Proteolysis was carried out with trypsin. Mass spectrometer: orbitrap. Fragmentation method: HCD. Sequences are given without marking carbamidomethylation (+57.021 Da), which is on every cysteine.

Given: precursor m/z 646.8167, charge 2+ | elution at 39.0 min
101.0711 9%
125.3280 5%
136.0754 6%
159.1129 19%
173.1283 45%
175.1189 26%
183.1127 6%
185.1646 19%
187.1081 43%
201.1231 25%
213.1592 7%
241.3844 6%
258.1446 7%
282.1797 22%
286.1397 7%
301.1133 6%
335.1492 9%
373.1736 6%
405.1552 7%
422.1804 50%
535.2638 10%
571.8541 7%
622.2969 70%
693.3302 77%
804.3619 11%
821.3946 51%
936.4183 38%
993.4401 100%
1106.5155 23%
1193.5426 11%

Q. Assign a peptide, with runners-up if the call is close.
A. VSLGDQASISCR
Estimated confidence: 99%
Other candidates: -

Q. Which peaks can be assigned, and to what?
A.
ion	m/z
Imm-Q	101.0711
a2	159.1129
internal SL-CO	173.1283
y1	175.1189
internal SL-H2O	183.1127
b2	187.1081
internal SL	201.1231
internal SLG	258.1446
b3-H2O	282.1797
internal LGD	286.1397
internal GDQ	301.1133
y2	335.1492
internal SLGD	373.1736
y3-NH3	405.1552
y3	422.1804
y4	535.2638
y5	622.2969
y6	693.3302
y7-NH3	804.3619
y7	821.3946
y8	936.4183
y9	993.4401
y10	1106.5155

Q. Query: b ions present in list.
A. b2.

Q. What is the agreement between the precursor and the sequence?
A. Calc. m/z 646.8168, error -0.2 ppm.

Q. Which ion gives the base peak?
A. The identity of the m/z 993.4401 peak is y9: the last 9 residues (GDQASISCR), charge 1+.